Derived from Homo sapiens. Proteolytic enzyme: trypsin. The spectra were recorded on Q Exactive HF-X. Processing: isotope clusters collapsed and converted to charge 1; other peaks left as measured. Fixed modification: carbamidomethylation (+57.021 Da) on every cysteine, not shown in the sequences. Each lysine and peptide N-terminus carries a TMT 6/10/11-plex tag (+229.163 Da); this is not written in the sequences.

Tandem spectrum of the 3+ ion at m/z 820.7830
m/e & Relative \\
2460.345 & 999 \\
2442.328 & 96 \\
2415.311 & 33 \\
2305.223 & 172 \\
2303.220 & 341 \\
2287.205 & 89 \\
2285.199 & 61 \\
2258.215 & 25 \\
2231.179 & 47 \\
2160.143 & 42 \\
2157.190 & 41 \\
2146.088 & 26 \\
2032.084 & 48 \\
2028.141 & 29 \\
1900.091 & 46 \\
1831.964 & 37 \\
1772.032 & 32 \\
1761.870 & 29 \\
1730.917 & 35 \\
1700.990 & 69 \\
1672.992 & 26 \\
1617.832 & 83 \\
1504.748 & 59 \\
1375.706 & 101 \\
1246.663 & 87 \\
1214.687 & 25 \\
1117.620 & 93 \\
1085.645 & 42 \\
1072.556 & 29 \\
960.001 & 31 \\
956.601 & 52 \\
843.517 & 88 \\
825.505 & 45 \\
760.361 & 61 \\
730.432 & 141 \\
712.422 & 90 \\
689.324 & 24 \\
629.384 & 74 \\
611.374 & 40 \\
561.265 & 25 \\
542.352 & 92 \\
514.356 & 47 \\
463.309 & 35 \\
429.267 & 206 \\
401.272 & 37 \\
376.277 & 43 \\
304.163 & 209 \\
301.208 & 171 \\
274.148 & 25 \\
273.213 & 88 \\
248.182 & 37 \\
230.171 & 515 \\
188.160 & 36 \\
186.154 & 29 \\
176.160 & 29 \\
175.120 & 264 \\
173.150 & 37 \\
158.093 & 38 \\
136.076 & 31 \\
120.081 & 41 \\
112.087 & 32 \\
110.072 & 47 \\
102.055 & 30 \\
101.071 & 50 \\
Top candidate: AQLSTILEEEKAQQEER
Posterior probability: 0.99
PTMs: only the fixed ones
Elemental formula: C99[13C]8H180N26[15N]2O37
Mass error: -0.1 ppm
Intensity explained: 76%
Cleavages seen: 16 of 16
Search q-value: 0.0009
Species: Homo sapiens
Neutral mass: 2459.327 Da
Order taken from the database: none
Peaks accounted for: 101.071 [immonium Q] | 102.055 [immonium E] | 112.087 [immonium R-NH3] | 158.093 [y(1)-NH3] | 175.120 [y(1)] | 230.171 [cleaved tag] | 273.213 [a(1)] | 301.208 [b(1)] | 304.163 [y(2)] | 401.272 [a(2)] | 429.267 [b(2)] | 514.356 [a(3)] | 542.352 [b(3)] | 561.265 [y(4)] | 611.374 [b(4)-H2O] | 629.384 [b(4)] | 689.324 [y(5)] | 712.422 [b(5)-H2O] | 730.432 [b(5)] | 760.361 [y(6)] | 825.505 [b(6)-H2O] | 843.517 [b(6)] | 956.601 [b(7)] | 960.001 [y(14)^2] | 1085.645 [b(8)] | 1117.620 [y(7)] | 1214.687 [b(9)] | 1246.663 [y(8)] | 1375.706 [y(9)] | 1504.748 [y(10)] | 1617.832 [y(11)] | 1672.992 [a(11)] | 1700.990 [b(11)] | 1730.917 [y(12)] | 1772.032 [b(12)] | 1831.964 [y(13)] | 1900.091 [b(13)] | 2028.141 [b(14)] | 2032.084 [y(15)] | 2157.190 [b(15)] | 2160.143 [y(16)] | 2460.345 [precursor]